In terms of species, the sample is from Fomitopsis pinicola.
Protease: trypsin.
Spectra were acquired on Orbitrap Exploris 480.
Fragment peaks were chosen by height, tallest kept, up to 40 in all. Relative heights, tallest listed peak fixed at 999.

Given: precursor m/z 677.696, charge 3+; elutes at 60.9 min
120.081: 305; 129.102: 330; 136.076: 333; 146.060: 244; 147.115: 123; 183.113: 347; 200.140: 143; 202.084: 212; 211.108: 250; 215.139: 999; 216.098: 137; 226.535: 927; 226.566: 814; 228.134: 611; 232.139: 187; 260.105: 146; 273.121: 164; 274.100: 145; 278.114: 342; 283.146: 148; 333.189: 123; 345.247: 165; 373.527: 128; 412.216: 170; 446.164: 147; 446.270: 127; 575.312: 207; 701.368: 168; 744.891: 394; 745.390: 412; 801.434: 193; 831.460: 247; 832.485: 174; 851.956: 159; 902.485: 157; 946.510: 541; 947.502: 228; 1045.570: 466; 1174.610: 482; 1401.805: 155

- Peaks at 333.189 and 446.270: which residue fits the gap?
  The difference is 113.081, which corresponds to leucine or isoleucine (L/I), residue mass 113.084.

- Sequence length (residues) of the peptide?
  Number of residues: 18.

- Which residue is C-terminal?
  R = arginine.

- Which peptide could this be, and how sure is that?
  * LNTTLSNLEVDQKELTGR 99%

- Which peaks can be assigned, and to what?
  200.140: a2, 211.108: b2-NH3, 228.134: b2, 232.139: y2, 333.189: y3, 412.216: b4-H2O, 446.270: y4, 575.312: y5, 701.368: y12++, 744.891: y13++, 745.390: y13++ M+1, 801.434: y14++, 831.460: y7, 851.956: y15++, 902.485: y16++, 946.510: y8, 1045.570: y9, 1174.610: y10

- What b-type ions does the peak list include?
  b2.